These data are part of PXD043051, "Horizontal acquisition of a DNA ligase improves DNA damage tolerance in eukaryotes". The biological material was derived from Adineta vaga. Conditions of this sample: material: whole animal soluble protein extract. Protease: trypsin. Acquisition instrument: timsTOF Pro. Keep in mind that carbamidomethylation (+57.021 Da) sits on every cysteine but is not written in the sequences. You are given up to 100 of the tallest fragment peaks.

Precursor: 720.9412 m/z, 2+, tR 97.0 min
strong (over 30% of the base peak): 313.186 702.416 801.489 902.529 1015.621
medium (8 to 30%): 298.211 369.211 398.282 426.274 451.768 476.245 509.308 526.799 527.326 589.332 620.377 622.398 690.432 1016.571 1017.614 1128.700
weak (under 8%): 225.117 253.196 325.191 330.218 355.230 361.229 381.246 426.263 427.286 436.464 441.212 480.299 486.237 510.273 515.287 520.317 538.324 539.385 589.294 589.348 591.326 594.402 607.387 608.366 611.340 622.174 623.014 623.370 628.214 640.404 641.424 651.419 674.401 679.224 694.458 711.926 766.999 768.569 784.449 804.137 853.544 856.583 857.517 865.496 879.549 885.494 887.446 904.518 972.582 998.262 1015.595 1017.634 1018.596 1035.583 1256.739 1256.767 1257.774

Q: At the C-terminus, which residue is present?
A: Arginine, R.

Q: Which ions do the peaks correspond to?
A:
  476.245 y4
  589.332 y5 +L
  702.416 y6 +I
  801.489 y7 +V
  902.529 y8 +T
  451.768 y8²⁺
  1015.621 y9 +L
  1128.700 y10 +L
  1256.767 y11 +Q
  313.186 b3 +ALQ
  426.274 b4 +L
  640.404 b6 +LT
  784.449 y7-NH3
  885.494 y8-NH3
  620.377 y11-NH3²⁺
  622.398 b6-H2O
  623.370 b6-NH3
  711.926 parent-H2O²⁺
  1257.774 y11+i

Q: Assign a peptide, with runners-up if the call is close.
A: ALQLLTVILDSVR (prob. 99%)

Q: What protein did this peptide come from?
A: Huntingtin (EDS130_LOCUS18583, A0A814M4X5, Adineta ricciae), residues 1259 to 1271 (other genes whose proteins hold it: 1).

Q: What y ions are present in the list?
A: y4, y5, y6, y7, y8, y9, y10 and y11.